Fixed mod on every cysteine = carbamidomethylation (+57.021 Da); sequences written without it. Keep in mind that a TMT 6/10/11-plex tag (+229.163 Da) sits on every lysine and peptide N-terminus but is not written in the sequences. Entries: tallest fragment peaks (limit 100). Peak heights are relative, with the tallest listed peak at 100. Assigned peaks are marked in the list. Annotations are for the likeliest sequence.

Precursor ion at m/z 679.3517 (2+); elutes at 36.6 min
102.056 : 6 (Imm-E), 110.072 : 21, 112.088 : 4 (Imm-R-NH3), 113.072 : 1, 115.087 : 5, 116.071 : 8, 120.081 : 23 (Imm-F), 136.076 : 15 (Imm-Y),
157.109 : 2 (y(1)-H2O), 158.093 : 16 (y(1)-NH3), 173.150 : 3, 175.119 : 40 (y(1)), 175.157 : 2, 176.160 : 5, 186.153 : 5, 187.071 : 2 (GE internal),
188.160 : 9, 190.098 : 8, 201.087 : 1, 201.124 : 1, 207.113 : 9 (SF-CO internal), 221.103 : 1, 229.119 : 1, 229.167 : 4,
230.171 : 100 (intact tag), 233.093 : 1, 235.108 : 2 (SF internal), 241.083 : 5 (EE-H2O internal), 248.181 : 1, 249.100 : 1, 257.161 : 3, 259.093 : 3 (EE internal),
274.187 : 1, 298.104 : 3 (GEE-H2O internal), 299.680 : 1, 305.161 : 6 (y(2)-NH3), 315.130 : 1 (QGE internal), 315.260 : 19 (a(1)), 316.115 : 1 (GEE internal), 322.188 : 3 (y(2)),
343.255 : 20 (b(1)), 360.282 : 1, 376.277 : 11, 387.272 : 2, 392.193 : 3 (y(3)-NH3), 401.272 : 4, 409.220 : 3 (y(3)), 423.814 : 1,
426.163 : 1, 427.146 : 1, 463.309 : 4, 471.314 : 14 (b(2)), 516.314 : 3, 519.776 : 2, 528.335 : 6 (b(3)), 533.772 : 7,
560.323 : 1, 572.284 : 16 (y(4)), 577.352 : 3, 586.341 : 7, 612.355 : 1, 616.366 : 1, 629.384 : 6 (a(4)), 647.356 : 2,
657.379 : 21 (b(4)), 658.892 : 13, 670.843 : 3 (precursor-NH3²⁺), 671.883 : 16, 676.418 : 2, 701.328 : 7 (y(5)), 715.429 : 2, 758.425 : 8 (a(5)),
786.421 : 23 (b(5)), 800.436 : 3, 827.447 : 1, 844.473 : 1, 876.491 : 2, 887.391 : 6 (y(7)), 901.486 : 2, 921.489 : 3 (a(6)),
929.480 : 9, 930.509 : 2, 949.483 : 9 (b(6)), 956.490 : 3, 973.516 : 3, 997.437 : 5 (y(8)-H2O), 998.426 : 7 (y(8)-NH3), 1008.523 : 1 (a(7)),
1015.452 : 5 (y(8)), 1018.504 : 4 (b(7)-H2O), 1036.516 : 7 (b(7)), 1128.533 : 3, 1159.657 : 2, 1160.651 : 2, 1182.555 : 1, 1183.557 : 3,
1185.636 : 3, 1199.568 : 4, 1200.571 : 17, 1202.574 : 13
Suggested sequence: IQGEEYSFR [confident, 99%]
PTMs: only the fixed ones | Monoisotopic mass: 1356.6877 Da | Intensity explained: 64% | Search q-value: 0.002 | Source protein: Titin (Ttn, A2ASS6) | Position in protein: 23901-23909 | Species: Mus musculus | Precursor neutral mass: 1356.689 Da | Specificity: one end was not made by the enzyme | Order taken from the database: none

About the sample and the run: Organism of origin: Mus musculus. The sample: strain: C57BL/6 background; material: tibialis anterior muscle; health: mixed: healthy and Duchenne muscular dystrophy models; multiplexed genotypes: wild type, mdx, mdx52 (3 mice each); fraction: IEF fraction 49. Digestion protease: trypsin. Which instrument and fragmentation? Q Exactive and HCD.